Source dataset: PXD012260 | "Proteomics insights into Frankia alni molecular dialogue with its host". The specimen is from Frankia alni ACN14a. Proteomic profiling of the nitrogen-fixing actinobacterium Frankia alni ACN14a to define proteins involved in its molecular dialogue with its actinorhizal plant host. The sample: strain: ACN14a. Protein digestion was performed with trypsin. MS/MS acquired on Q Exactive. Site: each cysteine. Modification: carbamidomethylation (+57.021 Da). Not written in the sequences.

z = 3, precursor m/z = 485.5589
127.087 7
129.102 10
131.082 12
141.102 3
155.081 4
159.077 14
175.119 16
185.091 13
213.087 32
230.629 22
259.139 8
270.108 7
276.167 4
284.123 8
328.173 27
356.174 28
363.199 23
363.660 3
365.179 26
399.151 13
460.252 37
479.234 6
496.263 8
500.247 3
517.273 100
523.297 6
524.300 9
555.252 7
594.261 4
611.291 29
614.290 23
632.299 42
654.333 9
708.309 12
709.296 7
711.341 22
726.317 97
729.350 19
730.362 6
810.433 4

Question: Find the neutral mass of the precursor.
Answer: A neutral mass of 1453.655 Da follows from (m/z − 1.00728) × 3.

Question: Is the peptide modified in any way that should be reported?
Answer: No, none to report.

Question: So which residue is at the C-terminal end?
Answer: Residue: arginine (R).

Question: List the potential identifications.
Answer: GNRPADDPDGPSTR - 99%

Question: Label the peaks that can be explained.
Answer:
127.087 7 internal GP-CO
129.102 10 ?
131.082 12 ?
141.102 3 ?
155.081 4 internal GP
159.077 14 ?
175.119 16 y1
185.091 13 internal PS
213.087 32 internal DP
230.629 22 y4^2+
259.139 8 y5^2+
270.108 7 internal PDG
276.167 4 y2
284.123 8 internal PAD
328.173 27 b3
356.174 28 y7-H2O^2+
363.199 23 y3
363.660 3 b7^2+
365.179 26 y7^2+
399.151 13 internal PADD
460.252 37 y4
479.234 6 b5-NH3
496.263 8 b5
500.247 3 y5-NH3
517.273 100 y5
523.297 6 ?
524.300 9 ?
555.252 7 y11-H2O^2+
594.261 4 b6-NH3
611.291 29 b6
614.290 23 y6-H2O
632.299 42 y6
654.333 9 ?
708.309 12 b7-H2O
709.296 7 b7-NH3
711.341 22 y7-H2O
726.317 97 b7
729.350 19 y7
730.362 6 ?
810.433 4 ?

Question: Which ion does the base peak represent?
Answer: Identity of m/z 517.273: y5 - the last 5 residues (GPSTR), charge 1+.

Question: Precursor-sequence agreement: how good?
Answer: Calculated m/z: 485.5588; error: +0.2 ppm.

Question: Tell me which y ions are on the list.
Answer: y1, y2, y3, y4, y5, y6 and y7.